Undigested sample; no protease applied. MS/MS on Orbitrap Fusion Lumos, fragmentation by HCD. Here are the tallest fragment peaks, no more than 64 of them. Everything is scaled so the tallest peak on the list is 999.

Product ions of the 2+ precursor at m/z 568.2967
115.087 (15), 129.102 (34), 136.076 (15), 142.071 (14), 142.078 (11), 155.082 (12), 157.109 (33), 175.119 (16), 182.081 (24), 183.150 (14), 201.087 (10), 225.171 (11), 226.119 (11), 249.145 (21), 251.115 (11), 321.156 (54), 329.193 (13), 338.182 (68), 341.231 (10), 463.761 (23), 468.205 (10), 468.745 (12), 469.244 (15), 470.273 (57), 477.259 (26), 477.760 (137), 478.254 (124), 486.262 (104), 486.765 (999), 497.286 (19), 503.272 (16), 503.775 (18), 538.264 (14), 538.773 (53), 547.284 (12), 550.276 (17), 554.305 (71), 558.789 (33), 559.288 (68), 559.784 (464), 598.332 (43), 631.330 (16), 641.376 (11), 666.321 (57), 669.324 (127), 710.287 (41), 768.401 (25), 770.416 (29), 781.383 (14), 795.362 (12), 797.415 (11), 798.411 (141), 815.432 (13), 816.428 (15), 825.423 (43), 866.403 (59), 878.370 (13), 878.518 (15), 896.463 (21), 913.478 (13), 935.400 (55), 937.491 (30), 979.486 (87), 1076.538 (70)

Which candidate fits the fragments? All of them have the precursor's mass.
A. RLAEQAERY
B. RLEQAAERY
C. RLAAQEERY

Candidate A.

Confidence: 99%
Explained peaks:
182.081 → y1
338.182 → y2
538.264 → y4
666.321 → y5
795.362 → y6
866.403 → y7
979.486 → y8
341.231 → b3
470.273 → b4
598.332 → b5
798.411 → b7
477.760 → b8^2
321.156 → y2-NH3
781.383 → b7-NH3
937.491 → b8-NH3
469.244 → b8-NH3^2
770.416 → a7
559.288 → parent-H2O^2
559.784 → parent-NH3^2
136.076 → immonium Y